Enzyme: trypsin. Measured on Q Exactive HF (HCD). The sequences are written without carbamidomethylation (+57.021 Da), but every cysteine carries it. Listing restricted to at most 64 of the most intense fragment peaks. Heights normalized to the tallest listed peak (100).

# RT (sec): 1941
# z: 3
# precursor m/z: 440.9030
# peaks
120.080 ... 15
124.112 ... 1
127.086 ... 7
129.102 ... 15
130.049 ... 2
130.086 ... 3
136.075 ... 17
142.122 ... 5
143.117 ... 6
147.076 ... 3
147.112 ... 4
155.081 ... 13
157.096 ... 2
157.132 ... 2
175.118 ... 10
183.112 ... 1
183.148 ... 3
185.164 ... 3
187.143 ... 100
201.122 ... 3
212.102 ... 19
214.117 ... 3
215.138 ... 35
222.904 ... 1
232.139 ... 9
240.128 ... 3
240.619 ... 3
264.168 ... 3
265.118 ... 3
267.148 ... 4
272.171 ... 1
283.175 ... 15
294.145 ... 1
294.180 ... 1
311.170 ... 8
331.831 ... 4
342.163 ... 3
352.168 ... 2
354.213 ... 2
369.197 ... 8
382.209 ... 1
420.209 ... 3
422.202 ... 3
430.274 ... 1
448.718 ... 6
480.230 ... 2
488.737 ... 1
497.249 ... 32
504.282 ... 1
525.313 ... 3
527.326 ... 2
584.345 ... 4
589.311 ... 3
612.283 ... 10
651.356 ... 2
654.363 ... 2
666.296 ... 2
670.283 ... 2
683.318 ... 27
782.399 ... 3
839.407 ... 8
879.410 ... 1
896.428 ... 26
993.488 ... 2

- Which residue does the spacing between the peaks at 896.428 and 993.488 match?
  The gap amounts to 97.060; the matching residue is proline (P) at residue mass 97.053.

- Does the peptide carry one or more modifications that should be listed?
  No.

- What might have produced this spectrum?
  TILPGGVADQHGR - confident

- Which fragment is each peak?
    127.086 int(PG-CO)
  129.102 int(GV-CO)
  155.081 int(PG)
  157.096 int(GV)
  175.118 y1
  187.143 a2
  212.102 int(PGG)
  214.117 int(GGV)
  215.138 b2
  232.139 y2
  240.619 y4-NH3++
  311.170 int(PGGV)
  331.831 y10+++
  342.163 y6++
  352.168 y3-NH3
  369.197 y3
  382.209 int(PGGVA)
  420.209 y8++
  448.718 y9++
  480.230 y4-NH3
  612.283 y5
  666.296 y6-NH3
  683.318 y6
  839.407 y8
  879.410 y9-NH3
  896.428 y9
  993.488 y10